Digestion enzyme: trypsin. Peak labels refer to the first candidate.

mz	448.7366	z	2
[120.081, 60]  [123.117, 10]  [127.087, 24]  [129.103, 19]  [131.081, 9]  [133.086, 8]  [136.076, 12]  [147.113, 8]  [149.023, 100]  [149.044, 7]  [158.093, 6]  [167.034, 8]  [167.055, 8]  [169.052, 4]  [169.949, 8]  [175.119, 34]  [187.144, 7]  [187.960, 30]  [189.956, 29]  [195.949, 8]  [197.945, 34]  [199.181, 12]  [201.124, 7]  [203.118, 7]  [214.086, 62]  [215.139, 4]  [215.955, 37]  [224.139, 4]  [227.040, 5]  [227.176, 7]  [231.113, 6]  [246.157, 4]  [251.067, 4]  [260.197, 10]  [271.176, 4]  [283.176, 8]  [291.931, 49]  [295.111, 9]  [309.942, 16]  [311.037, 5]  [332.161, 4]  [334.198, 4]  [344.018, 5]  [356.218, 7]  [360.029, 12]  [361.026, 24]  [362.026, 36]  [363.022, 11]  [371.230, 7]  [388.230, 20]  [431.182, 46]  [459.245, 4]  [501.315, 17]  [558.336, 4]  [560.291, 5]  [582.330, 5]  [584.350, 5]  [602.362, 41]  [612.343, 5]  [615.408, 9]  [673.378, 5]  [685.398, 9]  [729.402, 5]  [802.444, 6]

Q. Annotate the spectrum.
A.
m/z 120.081: Imm-F
m/z 158.093: y1-NH3
m/z 175.119: y1
m/z 231.113: b2-CH4SO
m/z 295.111: b2
m/z 332.161: b3-CH4SO
m/z 388.230: y4
m/z 501.315: y5
m/z 584.350: y6-H2O
m/z 602.362: y6
m/z 685.398: y7-CH4SO

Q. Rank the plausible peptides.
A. FM[Oxidation]TLGGVR, confident